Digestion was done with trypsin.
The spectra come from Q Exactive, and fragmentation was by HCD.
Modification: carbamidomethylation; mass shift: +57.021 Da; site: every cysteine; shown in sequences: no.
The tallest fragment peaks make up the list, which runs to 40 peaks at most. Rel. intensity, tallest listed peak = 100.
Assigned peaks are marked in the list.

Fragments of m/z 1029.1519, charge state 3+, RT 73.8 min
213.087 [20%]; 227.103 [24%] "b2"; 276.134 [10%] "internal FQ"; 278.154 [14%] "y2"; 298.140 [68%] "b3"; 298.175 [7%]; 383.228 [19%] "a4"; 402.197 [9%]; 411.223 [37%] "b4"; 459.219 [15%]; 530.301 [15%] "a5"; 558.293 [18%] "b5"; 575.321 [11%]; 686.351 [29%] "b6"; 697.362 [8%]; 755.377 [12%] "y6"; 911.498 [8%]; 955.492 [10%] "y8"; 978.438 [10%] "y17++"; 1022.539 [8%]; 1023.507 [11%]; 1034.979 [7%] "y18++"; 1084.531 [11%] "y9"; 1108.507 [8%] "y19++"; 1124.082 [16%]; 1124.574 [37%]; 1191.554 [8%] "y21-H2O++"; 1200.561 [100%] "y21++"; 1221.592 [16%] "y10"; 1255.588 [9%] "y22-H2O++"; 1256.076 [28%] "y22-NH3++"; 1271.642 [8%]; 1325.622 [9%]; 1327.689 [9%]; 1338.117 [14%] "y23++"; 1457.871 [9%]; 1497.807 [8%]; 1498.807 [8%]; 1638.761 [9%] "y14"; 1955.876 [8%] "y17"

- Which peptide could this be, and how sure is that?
  PEALFQPSFLGMESCGIHETVYNSIMK
Est. probability: 99%
Also possible: -

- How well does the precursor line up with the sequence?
  By calculation the m/z is 1029.1538, which means an error of -1.8 ppm.

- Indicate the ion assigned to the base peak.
  The peak at m/z 1200.561 is y21++: the last 21 residues (PSFLGMESCGIHETVYNSIMK), charge 2+.

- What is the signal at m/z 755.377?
  The annotation at m/z 755.377 is y6, which stands for the last 6 residues (YNSIMK), charge 1+.